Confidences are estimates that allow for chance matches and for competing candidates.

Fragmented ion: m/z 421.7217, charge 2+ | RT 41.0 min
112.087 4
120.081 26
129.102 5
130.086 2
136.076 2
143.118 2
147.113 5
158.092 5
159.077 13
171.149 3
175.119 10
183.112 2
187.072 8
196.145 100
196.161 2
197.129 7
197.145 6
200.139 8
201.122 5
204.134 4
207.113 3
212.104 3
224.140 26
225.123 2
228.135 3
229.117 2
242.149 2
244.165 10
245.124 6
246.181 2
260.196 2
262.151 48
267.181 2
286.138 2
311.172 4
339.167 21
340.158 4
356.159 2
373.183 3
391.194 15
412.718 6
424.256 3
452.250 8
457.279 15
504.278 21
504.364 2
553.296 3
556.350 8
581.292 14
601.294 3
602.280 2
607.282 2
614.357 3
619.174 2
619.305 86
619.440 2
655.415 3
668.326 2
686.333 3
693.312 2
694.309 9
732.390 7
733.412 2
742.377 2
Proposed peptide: not identified

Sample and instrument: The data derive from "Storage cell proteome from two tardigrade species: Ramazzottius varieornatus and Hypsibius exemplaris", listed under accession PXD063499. Species listed for the study: Ramazzottius varieornatus and Hypsibius exemplaris. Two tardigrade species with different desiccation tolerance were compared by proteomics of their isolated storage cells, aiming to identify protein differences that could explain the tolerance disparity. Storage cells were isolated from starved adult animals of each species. Conditions of this sample: material: storage cells; treatment: starved 48 h. Digestion was done with trypsin. The mass spectrometer used was Orbitrap Exploris 480, with HCD as the fragmentation method.